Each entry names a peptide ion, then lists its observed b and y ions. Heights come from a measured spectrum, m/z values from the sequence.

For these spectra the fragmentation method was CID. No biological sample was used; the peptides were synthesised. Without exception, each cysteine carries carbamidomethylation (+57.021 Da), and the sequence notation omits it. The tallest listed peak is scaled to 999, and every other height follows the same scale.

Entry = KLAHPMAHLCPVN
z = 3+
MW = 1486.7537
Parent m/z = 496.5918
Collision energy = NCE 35
| peak_mz | int | annotation |
| ----- | ----- | ----- |
| 157.115 | 1 | b3^2 |
| 225.645 | 2 | b4^2 |
| 232.129 | 3 | y2 |
| 242.186 | 3 | b2 |
| 274.171 | 1 | b5^2 |
| 313.223 | 7 | b3 |
| 329.182 | 57 | y3 |
| 339.691 | 7 | b6^2 |
| 370.181 | 5 | y6^2 |
| 375.210 | 7 | b7^2 |
| 443.739 | 416 | b8^2 |
| 450.282 | 43 | b4 |
| 471.220 | 6 | y8^2 |
| 489.213 | 8 | y4 |
| 500.281 | 6 | b9^2 |
| 519.747 | 28 | y9^2 |
| 547.335 | 3 | b5 |
| 580.297 | 178 | b10^2 |
| 588.276 | 6 | y10^2 |
| 602.297 | 7 | y5 |
| 623.795 | 15 | y11^2 |
| 628.823 | 26 | b11^2 |
| 678.357 | 999 | b12^2 |
| 678.376 | 999 | b6 |
| 680.337 | 88 | y12^2 |
| 739.356 | 1 | y6 |
| 749.413 | 2 | b7 |
| 810.393 | 3 | y7 |
| 886.472 | 1 | b8 |
| 941.433 | 1 | y8 |
| 999.556 | 2 | b9 |
| 1038.486 | 1 | y9 |
| 1159.586 | 1 | b10 |

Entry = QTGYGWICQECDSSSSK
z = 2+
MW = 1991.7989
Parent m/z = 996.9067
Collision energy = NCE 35
| peak_mz | int | annotation |
| ----- | ----- | ----- |
| 287.135 | 2 | b3 |
| 321.177 | 21 | y3 |
| 408.209 | 32 | y4 |
| 450.174 | 19 | y8^2 |
| 450.198 | 19 | b4 |
| 495.241 | 123 | y5 |
| 507.220 | 10 | b5 |
| 514.203 | 4 | y9^2 |
| 594.219 | 9 | y10^2 |
| 610.268 | 63 | y6 |
| 650.761 | 16 | y11^2 |
| 693.299 | 33 | b6 |
| 743.800 | 32 | y12^2 |
| 770.299 | 213 | y7 |
| 772.311 | 62 | y13^2 |
| 806.383 | 58 | b7 |
| 853.843 | 64 | y14^2 |
| 882.354 | 121 | y15^2 |
| 899.341 | 211 | y8 |
| 932.877 | 32 | y16^2 |
| 966.414 | 34 | b8 |
| 1027.400 | 163 | y9 |
| 1094.472 | 18 | b9 |
| 1187.430 | 999 | y10 |
| 1223.515 | 27 | b10 |
| 1300.514 | 509 | y11 |
| 1383.546 | 11 | b11 |
| 1486.594 | 83 | y12 |
| 1498.573 | 38 | b12 |
| 1543.615 | 154 | y13 |
| 1585.605 | 10 | b13 |
| 1672.637 | 9 | b14 |
| 1706.678 | 20 | y14 |
| 1759.669 | 5 | b15 |
| 1763.700 | 35 | y15 |
| 1846.701 | 10 | b16 |
| 1864.748 | 2 | y16 |

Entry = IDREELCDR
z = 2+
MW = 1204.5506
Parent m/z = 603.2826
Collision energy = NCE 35
| peak_mz | int | annotation |
| ----- | ----- | ----- |
| 175.119 | 77 | y1 |
| 229.118 | 7 | b2 |
| 257.635 | 3 | b4^2 |
| 282.134 | 2 | y4^2 |
| 290.146 | 22 | y2 |
| 322.156 | 35 | b5^2 |
| 346.655 | 1 | y5^2 |
| 385.219 | 39 | b3 |
| 450.177 | 58 | y3 |
| 458.713 | 8 | b7^2 |
| 489.227 | 999 | y7^2 |
| 514.262 | 41 | b4 |
| 516.227 | 6 | b8^2 |
| 546.741 | 52 | y8^2 |
| 563.261 | 242 | y4 |
| 643.305 | 164 | b5 |
| 692.303 | 97 | y5 |
| 756.389 | 80 | b6 |
| 821.346 | 125 | y6 |
| 916.419 | 32 | b7 |
| 977.447 | 1 | y7 |
| 1031.446 | 438 | b8 |
| 1092.474 | 1 | y8 |

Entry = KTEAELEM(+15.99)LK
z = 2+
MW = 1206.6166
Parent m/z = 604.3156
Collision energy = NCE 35
| peak_mz | int | annotation |
| ----- | ----- | ----- |
| 230.150 | 54 | b2 |
| 260.197 | 40 | y2 |
| 280.140 | 11 | b5^2 |
| 325.183 | 5 | y5^2 |
| 359.193 | 37 | b3 |
| 389.704 | 10 | y6^2 |
| 401.203 | 2 | b7^2 |
| 407.232 | 147 | y3 |
| 425.223 | 14 | y7^2 |
| 430.230 | 40 | b4 |
| 474.721 | 9 | b8^2 |
| 489.744 | 5 | y8^2 |
| 531.263 | 19 | b9^2 |
| 536.275 | 142 | y4 |
| 540.268 | 28 | y9^2 |
| 559.272 | 111 | b5 |
| 649.359 | 247 | y5 |
| 672.356 | 95 | b6 |
| 778.401 | 210 | y6 |
| 801.399 | 119 | b7 |
| 849.439 | 376 | y7 |
| 948.434 | 100 | b8 |
| 978.481 | 487 | y8 |
| 1061.518 | 283 | b9 |
| 1079.529 | 999 | y9 |

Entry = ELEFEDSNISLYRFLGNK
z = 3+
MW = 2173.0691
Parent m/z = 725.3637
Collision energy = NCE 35
| peak_mz | int | annotation |
| ----- | ----- | ----- |
| 216.134 | 1 | y4^2 |
| 243.134 | 13 | b2 |
| 261.156 | 1 | y2 |
| 318.177 | 4 | y3 |
| 367.719 | 6 | y6^2 |
| 372.177 | 17 | b3 |
| 431.261 | 2 | y4 |
| 449.251 | 20 | y7^2 |
| 505.793 | 28 | y8^2 |
| 519.245 | 9 | b4 |
| 549.309 | 74 | y9^2 |
| 578.330 | 9 | y5 |
| 605.851 | 28 | y10^2 |
| 648.288 | 10 | b5 |
| 662.872 | 43 | y11^2 |
| 706.388 | 227 | y12^2 |
| 734.431 | 1 | y6 |
| 763.902 | 859 | y13^2 |
| 828.423 | 999 | y14^2 |
| 850.346 | 2 | b7 |
| 897.494 | 11 | y7 |
| 928.957 | 5 | b15^2 |
| 957.468 | 20 | b16^2 |
| 1010.578 | 1 | y8 |
| 1164.505 | 1 | b10 |
| 1210.694 | 1 | y10 |
| 1277.590 | 1 | b11 |
| 1324.737 | 1 | y11 |

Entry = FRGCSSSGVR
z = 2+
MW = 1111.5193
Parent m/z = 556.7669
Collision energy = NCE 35
| peak_mz | int | annotation |
| ----- | ----- | ----- |
| 175.119 | 773 | y1 |
| 274.187 | 72 | y2 |
| 296.656 | 109 | y6^2 |
| 304.177 | 218 | b2 |
| 304.634 | 218 | b5^2 |
| 348.150 | 262 | b6^2 |
| 361.198 | 39 | b3 |
| 376.671 | 24 | y7^2 |
| 391.666 | 96 | b7^2 |
| 405.182 | 345 | y8^2 |
| 418.241 | 251 | y4 |
| 483.233 | 398 | y9^2 |
| 505.273 | 282 | y5 |
| 521.229 | 983 | b4 |
| 592.305 | 320 | y6 |
| 608.261 | 232 | b5 |
| 695.293 | 423 | b6 |
| 752.336 | 351 | y7 |
| 782.325 | 164 | b7 |
| 809.357 | 999 | y8 |
| 839.346 | 294 | b8 |
| 938.415 | 945 | b9 |
| 965.458 | 328 | y9 |

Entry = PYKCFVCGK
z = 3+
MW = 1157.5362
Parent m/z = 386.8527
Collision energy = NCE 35
| peak_mz | int | annotation |
| ----- | ----- | ----- |
| 147.113 | 29 | y1 |
| 195.113 | 7 | b3^2 |
| 204.134 | 58 | y2 |
| 232.120 | 24 | y4^2 |
| 261.123 | 130 | b2 |
| 275.128 | 90 | b4^2 |
| 305.655 | 25 | y5^2 |
| 348.662 | 129 | b5^2 |
| 364.165 | 522 | y3 |
| 389.218 | 10 | b3 |
| 398.197 | 46 | b6^2 |
| 449.717 | 303 | y7^2 |
| 463.233 | 362 | y4 |
| 478.212 | 23 | b7^2 |
| 506.723 | 22 | b8^2 |
| 531.249 | 999 | y8^2 |
| 549.249 | 36 | b4 |
| 610.302 | 176 | y5 |
| 696.317 | 22 | b5 |
| 770.332 | 257 | y6 |
| 795.386 | 32 | b6 |
| 898.427 | 3 | y7 |

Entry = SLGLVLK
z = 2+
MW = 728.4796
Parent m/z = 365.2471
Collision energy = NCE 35
| peak_mz | int | annotation |
| ----- | ----- | ----- |
| 147.113 | 11 | y1 |
| 201.123 | 317 | b2 |
| 236.678 | 1 | y4^2 |
| 258.145 | 13 | b3 |
| 260.197 | 13 | y2 |
| 265.189 | 1 | y5^2 |
| 321.731 | 8 | y6^2 |
| 359.265 | 24 | y3 |
| 371.229 | 3 | b4 |
| 470.297 | 9 | b5 |
| 472.349 | 10 | y4 |
| 529.371 | 999 | y5 |
| 583.381 | 13 | b6 |
| 642.455 | 8 | y6 |

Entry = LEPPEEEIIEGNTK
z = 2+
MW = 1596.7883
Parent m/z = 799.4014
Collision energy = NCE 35
| peak_mz | int | annotation |
| ----- | ----- | ----- |
| 243.134 | 2 | b2 |
| 248.160 | 1 | y2 |
| 340.187 | 1 | b3 |
| 362.203 | 1 | y3 |
| 419.225 | 4 | y4 |
| 437.239 | 1 | b4 |
| 452.243 | 1 | y8^2 |
| 548.267 | 4 | y5 |
| 566.282 | 1 | b5 |
| 581.285 | 1 | y10^2 |
| 629.812 | 1 | y11^2 |
| 661.352 | 4 | y6 |
| 678.338 | 999 | y12^2 |
| 695.325 | 4 | b6 |
| 742.859 | 2 | y13^2 |
| 774.436 | 2 | y7 |
| 824.367 | 1 | b7 |
| 903.478 | 3 | y8 |
| 937.451 | 5 | b8 |
| 1032.521 | 2 | y9 |
| 1050.535 | 4 | b9 |
| 1161.563 | 1 | y10 |
| 1179.578 | 4 | b10 |
| 1236.599 | 1 | b11 |
| 1258.616 | 6 | y11 |
| 1350.642 | 1 | b12 |
| 1355.669 | 22 | y12 |
| 1451.690 | 1 | b13 |